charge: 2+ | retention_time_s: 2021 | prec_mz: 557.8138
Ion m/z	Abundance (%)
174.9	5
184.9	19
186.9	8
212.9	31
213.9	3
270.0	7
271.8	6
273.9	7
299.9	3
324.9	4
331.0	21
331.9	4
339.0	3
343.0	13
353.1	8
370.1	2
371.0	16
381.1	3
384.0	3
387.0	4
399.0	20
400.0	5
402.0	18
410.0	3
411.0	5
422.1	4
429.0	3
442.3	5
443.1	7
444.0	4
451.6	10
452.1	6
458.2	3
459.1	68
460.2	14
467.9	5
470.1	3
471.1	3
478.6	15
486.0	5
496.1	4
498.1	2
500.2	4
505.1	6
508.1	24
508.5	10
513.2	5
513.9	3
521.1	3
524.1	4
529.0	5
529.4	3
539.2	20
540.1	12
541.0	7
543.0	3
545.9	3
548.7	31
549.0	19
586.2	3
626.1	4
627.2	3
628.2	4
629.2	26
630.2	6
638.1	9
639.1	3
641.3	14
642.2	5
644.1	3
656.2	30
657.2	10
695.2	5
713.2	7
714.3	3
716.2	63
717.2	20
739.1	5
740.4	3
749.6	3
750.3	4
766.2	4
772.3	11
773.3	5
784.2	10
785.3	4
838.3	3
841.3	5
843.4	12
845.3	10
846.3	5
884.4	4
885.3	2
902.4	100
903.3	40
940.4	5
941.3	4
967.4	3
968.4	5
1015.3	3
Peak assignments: y1 +R at 174.9 | y2 +V at 273.9 | y3 +G at 331.0 | y4 +A at 402.0 | y5 +G at 459.1 | y7 +AV at 629.2 | y8 +S at 716.2 | y9 +E at 845.3 | y10 +G at 902.4 | y10++ at 451.6 | y11 +L at 1015.3 | y11++ at 508.1 | b2 +VL at 212.9 | b3 +G at 270.0 | b4 +E at 399.0 | b5 +S at 486.0 | b7 +AV at 656.2 | b8 +G at 713.2 | b9 +A at 784.2 | b10 +G at 841.3 | b11 +V at 940.4 | y4-H2O at 384.0 | y10-H2O at 884.4 | b4-H2O at 381.1 | b6-H2O at 539.2 | b7-H2O at 638.1 | b8-H2O at 695.2 | b9-H2O at 766.2 | a2 at 184.9 | a4 at 371.0 | a5 at 458.2 | precursor-H2O++ at 548.7 | b4 M+1 at 400.0 | y5 M+1 at 460.2 | y7 M+1 at 630.2 | b7-H2O M+1 at 639.1 | b7 M+1 at 657.2 | b8 M+1 at 714.3 | y8 M+1 at 717.2 | b9 M+1 at 785.3 | y9 M+1 at 846.3 | y10 M+1 at 903.3 | b11 M+1 at 941.3
Peptide call: VLGESAVGAGVR
Match probability: 0.99
Mods: none
Calculated monoisotopic mass: 1113.6142 Da
Precursor error: -1.1 ppm
Neutral mass: 1113.613 Da

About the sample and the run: The sample derives from Rhizobium cf. leguminosarum. The peptides come from proteins digested with trypsin. Fragmentation by CID; spectra measured on LTQ Orbitrap Elite. MS2 resolution: low (0.5 m/z tolerance).